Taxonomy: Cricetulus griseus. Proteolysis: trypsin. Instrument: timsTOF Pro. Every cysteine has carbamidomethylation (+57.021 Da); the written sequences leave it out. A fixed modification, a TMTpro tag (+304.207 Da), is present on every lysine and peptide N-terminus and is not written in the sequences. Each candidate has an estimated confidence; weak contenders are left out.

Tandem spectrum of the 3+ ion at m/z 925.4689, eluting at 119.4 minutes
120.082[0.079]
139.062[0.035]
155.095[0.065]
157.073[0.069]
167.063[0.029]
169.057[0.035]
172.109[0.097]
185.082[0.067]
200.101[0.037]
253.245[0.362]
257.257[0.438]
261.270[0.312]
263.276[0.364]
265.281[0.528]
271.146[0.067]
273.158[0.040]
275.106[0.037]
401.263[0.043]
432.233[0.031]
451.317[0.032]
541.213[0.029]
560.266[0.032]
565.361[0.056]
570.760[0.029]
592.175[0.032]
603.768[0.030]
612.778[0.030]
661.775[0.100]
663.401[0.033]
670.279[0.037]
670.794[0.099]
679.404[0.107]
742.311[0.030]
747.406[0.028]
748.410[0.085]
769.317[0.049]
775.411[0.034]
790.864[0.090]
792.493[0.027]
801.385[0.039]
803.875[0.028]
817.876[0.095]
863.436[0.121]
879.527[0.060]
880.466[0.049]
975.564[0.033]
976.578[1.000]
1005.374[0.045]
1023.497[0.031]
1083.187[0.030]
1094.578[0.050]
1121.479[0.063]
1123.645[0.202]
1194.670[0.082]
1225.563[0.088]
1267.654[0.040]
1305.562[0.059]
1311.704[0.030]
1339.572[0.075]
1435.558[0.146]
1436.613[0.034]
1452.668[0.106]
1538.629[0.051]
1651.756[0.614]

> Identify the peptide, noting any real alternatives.
SENLDCNSDLQAFPSLNNK, 99%

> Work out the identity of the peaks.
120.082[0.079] [imm(F)]
139.062[0.035] [unknown]
155.095[0.065] [unknown]
157.073[0.069] [unknown]
167.063[0.029] [unknown]
169.057[0.035] [unknown]
172.109[0.097] [unknown]
185.082[0.067] [unknown]
200.101[0.037] [unknown]
253.245[0.362] [unknown]
257.257[0.438] [unknown]
261.270[0.312] [unknown]
263.276[0.364] [unknown]
265.281[0.528] [unknown]
271.146[0.067] [unknown]
273.158[0.040] [unknown]
275.106[0.037] [unknown]
401.263[0.043] [unknown]
432.233[0.031] [unknown]
451.317[0.032] [y1]
541.213[0.029] [unknown]
560.266[0.032] [unknown]
565.361[0.056] [y2]
570.760[0.029] [unknown]
592.175[0.032] [unknown]
603.768[0.030] [unknown]
612.778[0.030] [unknown]
661.775[0.100] [unknown]
663.401[0.033] [unknown]
670.279[0.037] [unknown]
670.794[0.099] [unknown]
679.404[0.107] [y3]
742.311[0.030] [unknown]
747.406[0.028] [unknown]
748.410[0.085] [b4]
769.317[0.049] [unknown]
775.411[0.034] [unknown]
790.864[0.090] [unknown]
792.493[0.027] [y4]
801.385[0.039] [unknown]
803.875[0.028] [unknown]
817.876[0.095] [unknown]
863.436[0.121] [b5]
879.527[0.060] [y5]
880.466[0.049] [unknown]
975.564[0.033] [unknown]
976.578[1.000] [y6]
1005.374[0.045] [unknown]
1023.497[0.031] [unknown]
1083.187[0.030] [unknown]
1094.578[0.050] [unknown]
1121.479[0.063] [unknown]
1123.645[0.202] [y7]
1194.670[0.082] [y8]
1225.563[0.088] [unknown]
1267.654[0.040] [unknown]
1305.562[0.059] [unknown]
1311.704[0.030] [unknown]
1339.572[0.075] [b9]
1435.558[0.146] [unknown]
1436.613[0.034] [unknown]
1452.668[0.106] [b10]
1538.629[0.051] [unknown]
1651.756[0.614] [b12]

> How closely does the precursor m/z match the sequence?
The expected m/z is 925.4685, making the error +0.4 ppm.

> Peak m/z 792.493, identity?
The ion y4 accounts for m/z 792.493: the last 4 residues (LNNK), charge 1+.